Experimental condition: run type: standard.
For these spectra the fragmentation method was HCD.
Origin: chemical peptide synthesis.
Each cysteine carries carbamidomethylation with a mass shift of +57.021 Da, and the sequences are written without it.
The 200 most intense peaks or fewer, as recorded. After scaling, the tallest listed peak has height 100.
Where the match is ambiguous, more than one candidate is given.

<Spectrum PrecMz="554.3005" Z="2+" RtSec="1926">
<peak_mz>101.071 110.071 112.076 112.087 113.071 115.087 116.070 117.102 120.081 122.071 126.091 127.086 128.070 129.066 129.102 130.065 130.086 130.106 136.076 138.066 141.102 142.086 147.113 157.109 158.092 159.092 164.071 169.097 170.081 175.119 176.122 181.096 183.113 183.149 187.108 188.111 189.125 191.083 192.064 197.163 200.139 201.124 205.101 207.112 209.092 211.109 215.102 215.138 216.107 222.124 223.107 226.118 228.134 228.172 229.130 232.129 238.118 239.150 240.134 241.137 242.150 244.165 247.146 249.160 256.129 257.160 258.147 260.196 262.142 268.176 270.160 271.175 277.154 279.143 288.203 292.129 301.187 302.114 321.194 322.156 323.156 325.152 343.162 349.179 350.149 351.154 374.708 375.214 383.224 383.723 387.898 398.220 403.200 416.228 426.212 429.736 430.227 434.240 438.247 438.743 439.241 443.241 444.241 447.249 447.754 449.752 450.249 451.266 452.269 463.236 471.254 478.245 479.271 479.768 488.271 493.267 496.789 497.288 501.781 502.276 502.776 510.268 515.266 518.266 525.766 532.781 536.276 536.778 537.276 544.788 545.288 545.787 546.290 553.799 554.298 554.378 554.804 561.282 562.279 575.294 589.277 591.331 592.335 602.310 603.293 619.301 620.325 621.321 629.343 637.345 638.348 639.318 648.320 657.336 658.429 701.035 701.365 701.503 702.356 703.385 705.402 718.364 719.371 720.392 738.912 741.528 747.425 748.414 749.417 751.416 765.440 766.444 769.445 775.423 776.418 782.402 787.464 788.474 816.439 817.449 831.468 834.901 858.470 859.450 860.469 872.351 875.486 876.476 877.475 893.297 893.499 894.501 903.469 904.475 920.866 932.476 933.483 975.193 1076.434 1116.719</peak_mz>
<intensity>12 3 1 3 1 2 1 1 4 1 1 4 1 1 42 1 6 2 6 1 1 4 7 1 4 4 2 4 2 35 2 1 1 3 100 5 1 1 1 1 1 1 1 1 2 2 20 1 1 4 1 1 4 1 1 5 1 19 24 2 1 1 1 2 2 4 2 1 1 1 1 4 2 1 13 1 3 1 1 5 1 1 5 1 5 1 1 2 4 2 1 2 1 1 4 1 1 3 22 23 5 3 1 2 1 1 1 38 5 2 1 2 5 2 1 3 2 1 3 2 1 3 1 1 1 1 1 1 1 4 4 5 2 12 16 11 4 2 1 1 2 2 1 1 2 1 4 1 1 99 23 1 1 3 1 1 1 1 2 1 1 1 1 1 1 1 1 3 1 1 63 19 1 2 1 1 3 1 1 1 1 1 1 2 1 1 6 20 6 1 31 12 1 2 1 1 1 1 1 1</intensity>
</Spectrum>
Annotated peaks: immonium Q = 101.07 | immonium R-NH3 = 112.09 | immonium Y = 136.08 | y(1)-H2O = 157.11 | y(1)-NH3 = 158.09 | immonium W = 159.09 | y(1) = 175.12 | y(1) M+1 = 176.12 | a(2) = 187.11 | a(2) M+1 = 188.11 | int VQ-CO = 200.14 | b(2) = 215.10 | b(2) M+1 = 216.11 | int VQ = 228.13 | int YL-CO = 249.16 | int QK = 257.16 | y(2)-NH3 = 271.18 | int YL = 277.15 | y(2) = 288.20 | int WY-CO = 322.16 | int WY-CO M+1 = 323.16 | b(3)-H2O = 325.15 | b(3) = 343.16 | int WY = 350.15 | int WY M+1 = 351.15 | y(5)-NH3^2 = 374.71 | y(5)^2 = 383.22 | y(5)^2 M+1 = 383.72 | y(3)-NH3 = 434.24 | y(6)-NH3^2 = 438.74 | y(6)-NH3^2 M+1 = 439.24 | int QKW = 443.24 | int QKW M+1 = 444.24 | y(6)^2 = 447.25 | y(6)^2 M+1 = 447.75 | y(3) = 451.27 | y(3) M+1 = 452.27 | int WYL = 463.24 | b(4) = 471.25 | int KWY = 478.25 | y(7)-NH3^2 = 488.27 | y(7)^2 = 496.79 | y(7)^2 M+1 = 497.29 | parent-NH3^2 = 545.79 | parent-NH3^2 M+1 = 546.29 | parent^2 = 554.30 | parent^2 M+1 = 554.80 | int KWYL = 591.33 | int KWYL M+1 = 592.34 | y(4)-NH3 = 620.33 | a(5) = 629.34 | y(4) = 637.35 | y(4) M+1 = 638.35 | b(5) = 657.34 | y(5)-NH3 = 748.41 | y(5)-NH3 M+1 = 749.42 | y(5) = 765.44 | y(5) M+1 = 766.44 | y(6)-NH3 = 876.48 | y(6)-NH3 M+1 = 877.48 | y(6) = 893.50 | y(6) M+1 = 894.50
Putative peptide: DVQKWYLR
How sure: 99%
Mods: none
Precursor error: -0.8 ppm
Explained intensity: 66%
Bonds covered: 7 of 7
Observed mass: 1106.586 Da